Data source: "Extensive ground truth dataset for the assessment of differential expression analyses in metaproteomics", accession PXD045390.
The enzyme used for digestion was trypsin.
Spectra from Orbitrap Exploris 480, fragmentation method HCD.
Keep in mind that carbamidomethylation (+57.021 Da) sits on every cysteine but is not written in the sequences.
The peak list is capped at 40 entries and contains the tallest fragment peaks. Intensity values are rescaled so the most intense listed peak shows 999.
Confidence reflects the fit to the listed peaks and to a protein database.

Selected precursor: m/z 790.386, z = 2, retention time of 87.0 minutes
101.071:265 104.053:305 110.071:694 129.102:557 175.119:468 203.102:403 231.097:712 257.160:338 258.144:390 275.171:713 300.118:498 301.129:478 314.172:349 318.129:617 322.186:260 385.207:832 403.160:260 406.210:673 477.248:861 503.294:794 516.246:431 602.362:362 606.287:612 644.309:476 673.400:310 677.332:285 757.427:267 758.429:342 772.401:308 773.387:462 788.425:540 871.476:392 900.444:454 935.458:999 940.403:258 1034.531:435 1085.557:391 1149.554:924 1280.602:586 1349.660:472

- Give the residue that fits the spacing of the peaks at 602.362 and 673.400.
  The interval measures 71.038 and matches alanine (A), residue mass 71.037.

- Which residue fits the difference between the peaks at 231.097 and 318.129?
  The interval measures 87.032 and matches serine (S), residue mass 87.032.

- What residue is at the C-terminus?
  R, that is, arginine.

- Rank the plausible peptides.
  TESIDVM[+15.9949]DAVGSAIR, probability 0.99

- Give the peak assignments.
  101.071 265 none
104.053 305 Imm-M
110.071 694 none
129.102 557 none
175.119 468 y1+
203.102 403 a2+
231.097 712 b2+
257.160 338 none
258.144 390 none
275.171 713 none
300.118 498 b3-H2O+
301.129 478 none
314.172 349 none
318.129 617 b3+
322.186 260 none
385.207 832 none
403.160 260 none
406.210 673 none
477.248 861 none
503.294 794 y5+
516.246 431 none
602.362 362 y6+
606.287 612 none
644.309 476 none
673.400 310 y7+
677.332 285 none
757.427 267 none
758.429 342 none
772.401 308 none
773.387 462 none
788.425 540 y8+
871.476 392 none
900.444 454 none
935.458 999 y9+
940.403 258 none
1034.531 435 y10+
1085.557 391 y11-CH4SO+
1149.554 924 y11+
1280.602 586 none
1349.660 472 y13+

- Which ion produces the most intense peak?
  m/z 935.458 is due to y9+, that is, the last 9 residues (MDAVGSAIR), charge 1+.

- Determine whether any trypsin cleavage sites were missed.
  The peptide contains none.

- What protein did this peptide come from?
  NADH-quinone oxidoreductase (nqo3, Q1MIK8, Rhizobium johnstonii), residues 227 to 241; number of other genes with the same peptide: 15.

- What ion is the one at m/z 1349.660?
  Assignment for m/z 1349.660: y13+, i.e. the last 13 residues (SIDVMDAVGSAIR), charge 1+.